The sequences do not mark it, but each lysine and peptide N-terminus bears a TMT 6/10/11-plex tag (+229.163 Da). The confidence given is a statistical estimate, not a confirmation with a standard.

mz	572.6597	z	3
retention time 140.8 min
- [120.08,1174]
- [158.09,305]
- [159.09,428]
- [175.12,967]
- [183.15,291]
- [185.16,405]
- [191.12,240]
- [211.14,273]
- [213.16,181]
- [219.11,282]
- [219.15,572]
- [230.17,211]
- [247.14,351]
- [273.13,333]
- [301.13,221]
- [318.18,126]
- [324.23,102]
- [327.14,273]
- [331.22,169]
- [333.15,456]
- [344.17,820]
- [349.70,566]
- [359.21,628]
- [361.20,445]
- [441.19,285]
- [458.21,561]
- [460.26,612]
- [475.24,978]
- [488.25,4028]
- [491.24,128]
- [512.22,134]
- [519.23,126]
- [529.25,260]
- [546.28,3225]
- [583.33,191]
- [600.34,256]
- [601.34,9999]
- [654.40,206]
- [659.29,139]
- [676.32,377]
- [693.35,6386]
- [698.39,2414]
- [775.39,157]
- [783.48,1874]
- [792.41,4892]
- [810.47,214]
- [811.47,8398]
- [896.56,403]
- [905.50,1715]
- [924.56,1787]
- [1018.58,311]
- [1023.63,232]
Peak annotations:
- 175.12: y1+
- 361.20: y2+
- 475.24: y3+
- 546.28: y4+
- 693.35: y5+
- 792.41: y6+
- 905.50: y7+
- 1018.58: y8+
- 359.21: b1+
- 488.25: b2+
- 601.34: b3+
- 698.39: b4+
- 811.47: b5+
- 924.56: b6+
- 1023.63: b7+
- 158.09: y1-NH3+
- 344.17: y2-NH3+
- 458.21: y3-NH3+
- 529.25: y4-NH3+
- 676.32: y5-NH3+
- 775.39: y6-NH3+
- 583.33: b3-H2O+
- 331.22: a1+
- 460.26: a2+
- 783.48: a5+
- 896.56: a6+
- 183.15: internal LP-CO
- 185.16: internal IV-CO
- 191.12: internal FA-CO
- 211.14: internal LP
- 213.16: internal IV
- 219.11: internal FA
- 219.15: internal VF-CO
- 247.14: internal VF
- 273.13: internal NW-CO
- 301.13: internal NW
- 318.18: internal VFA
- 324.23: internal LPL
- 333.15: internal FAN
- 519.23: internal FANW
- 120.08: immonium F
- 159.09: immonium W
- 230.17: tag ion
Assignment: EELPLIVFANWR [firm]
Mods: only the fixed ones; Mass error: -2.1 ppm; Matched intensity: 96%; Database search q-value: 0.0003; Source protein: Acetyl-CoA carboxylase, isoform A (Acc, A1Z784); Species: Drosophila melanogaster; Neutral mass: 1714.957 Da

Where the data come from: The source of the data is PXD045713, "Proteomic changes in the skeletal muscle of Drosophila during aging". The sample derives from Drosophila melanogaster. Experimental condition: run type: fraction series; strain: w1118; material: thorax (skeletal muscle), male; mixed conditions: age 1 week and 8 weeks; fraction: 4. The proteins had been digested by trypsin. Mass spectrometer Orbitrap Fusion, fragmentation HCD.